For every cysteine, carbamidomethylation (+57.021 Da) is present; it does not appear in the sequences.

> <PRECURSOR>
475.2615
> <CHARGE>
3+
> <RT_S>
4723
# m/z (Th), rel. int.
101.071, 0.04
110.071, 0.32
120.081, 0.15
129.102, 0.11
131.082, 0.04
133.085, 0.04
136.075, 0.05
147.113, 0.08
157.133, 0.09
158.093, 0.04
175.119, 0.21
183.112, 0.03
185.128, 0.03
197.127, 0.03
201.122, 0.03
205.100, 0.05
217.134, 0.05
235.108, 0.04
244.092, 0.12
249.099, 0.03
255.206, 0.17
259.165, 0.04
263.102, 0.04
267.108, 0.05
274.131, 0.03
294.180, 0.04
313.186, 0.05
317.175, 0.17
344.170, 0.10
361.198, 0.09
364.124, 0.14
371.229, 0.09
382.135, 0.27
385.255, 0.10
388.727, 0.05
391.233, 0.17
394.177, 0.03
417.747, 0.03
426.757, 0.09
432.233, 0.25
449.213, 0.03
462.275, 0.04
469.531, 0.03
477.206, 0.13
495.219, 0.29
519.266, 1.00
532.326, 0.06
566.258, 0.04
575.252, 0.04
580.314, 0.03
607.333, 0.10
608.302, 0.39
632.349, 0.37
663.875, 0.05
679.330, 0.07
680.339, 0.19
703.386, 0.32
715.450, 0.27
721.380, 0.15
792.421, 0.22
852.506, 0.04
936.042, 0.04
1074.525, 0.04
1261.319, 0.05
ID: EHDIILAISAWR (prob. 99%)
Modified residues: none | Molecular formula: C65H102N18O18 | Theoretical neutral mass: 1422.7619 Da | Explained intensity: 60% | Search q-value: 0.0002 | Order not shown by the fragments: E1-H2
Annotation: y_4+ (519.266) | b_5+ (608.302) | y_5+ (632.349) | imm(H) (110.071) | y_6+ (703.386) | b_4+ (495.219) | b_3+ (382.135) | y_3+ (432.233) | b_7+ (792.421) | y_1+ (175.119) | b_6+ (721.380) | b_3-H2O+ (364.124) | b_4-H2O+ (477.206) | y_2-NH3+ (344.170) | y_2+ (361.198) | LA-CO internal (157.133) | b_2+ (267.108) | y_1-NH3+ (158.093) | IS-H2O internal (183.112) | LA internal (185.128) | b_2-H2O+ (249.099) | IS internal (201.122)

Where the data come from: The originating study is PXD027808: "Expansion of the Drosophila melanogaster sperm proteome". The origin of the sample is Drosophila melanogaster. Experimental condition: strain: w1118; material: sperm from seminal vesicles; time: 7 days old; medium: cornmeal medium. Digestion protease: trypsin. The mass spectrometer used for acquisition was Q Exactive.